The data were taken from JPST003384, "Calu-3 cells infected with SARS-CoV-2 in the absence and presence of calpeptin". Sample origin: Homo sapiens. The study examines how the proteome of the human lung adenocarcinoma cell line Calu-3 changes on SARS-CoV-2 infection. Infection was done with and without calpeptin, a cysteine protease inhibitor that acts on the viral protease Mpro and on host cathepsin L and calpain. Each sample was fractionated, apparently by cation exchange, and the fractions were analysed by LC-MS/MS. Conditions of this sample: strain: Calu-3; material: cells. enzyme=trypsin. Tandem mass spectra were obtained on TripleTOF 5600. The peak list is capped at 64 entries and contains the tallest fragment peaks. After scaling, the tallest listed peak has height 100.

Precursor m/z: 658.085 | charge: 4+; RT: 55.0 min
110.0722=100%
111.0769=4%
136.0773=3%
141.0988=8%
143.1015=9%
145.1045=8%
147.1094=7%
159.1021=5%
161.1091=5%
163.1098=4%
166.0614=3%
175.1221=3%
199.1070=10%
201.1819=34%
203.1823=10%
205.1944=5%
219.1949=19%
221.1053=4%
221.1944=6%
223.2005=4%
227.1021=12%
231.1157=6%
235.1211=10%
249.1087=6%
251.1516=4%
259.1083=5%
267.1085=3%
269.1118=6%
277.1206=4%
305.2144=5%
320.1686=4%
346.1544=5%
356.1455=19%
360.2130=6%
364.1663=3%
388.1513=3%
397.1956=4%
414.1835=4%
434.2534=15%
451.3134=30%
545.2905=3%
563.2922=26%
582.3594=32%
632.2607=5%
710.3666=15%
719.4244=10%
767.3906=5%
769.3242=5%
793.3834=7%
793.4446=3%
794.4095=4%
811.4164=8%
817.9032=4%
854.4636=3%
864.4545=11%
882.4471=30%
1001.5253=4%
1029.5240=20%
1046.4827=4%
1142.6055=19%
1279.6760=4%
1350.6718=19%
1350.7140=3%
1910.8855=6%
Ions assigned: 451.3134: y_1 +K[+304.2054], 582.3594: y_2 +M, 719.4244: y_3 +H, 360.2130: y_3^2, 1350.6718: y_8, 434.2534: b_1 +[+304.2054]-E, 563.2922: b_2 +E, 710.3666: b_3 +F, 811.4164: b_4 +T, 882.4471: b_5 +A, 1029.5240: b_6 +F, 1142.6055: b_7 +L, 1279.6760: b_8 +H, 817.9032: b_11^2 +PEE, 1910.8855: b_13 +FE, 545.2905: b_2-H2O, 864.4545: b_5-H2O, 1001.5253: a_6, 199.1070: internal PE-CO, 227.1021: internal PE, 235.1211: internal HP, 251.1516: internal LH, 259.1083: internal EF-H2O, 267.1085: internal EH, 277.1206: internal EF, 356.1455: internal PEE, 632.2607: internal PEEFE, 110.0722: imm(H), 305.2144: cleaved tag, 111.0769: imm(H)+i
Ranking: {"[+304.2054]-EEFTAFLHPEEFEHMK[+304.2054]": 0.99}
Mods: an iTRAQ 8-plex tag on the N-terminus and an iTRAQ 8-plex tag on K16
Elemental formula: C107[13C]14H177N27[15N]2O34S
Calculated mass: 2628.3144 Da
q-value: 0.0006
Protein match: Reticulocalbin-1 (RCN1, Q15293)
Organism: Homo sapiens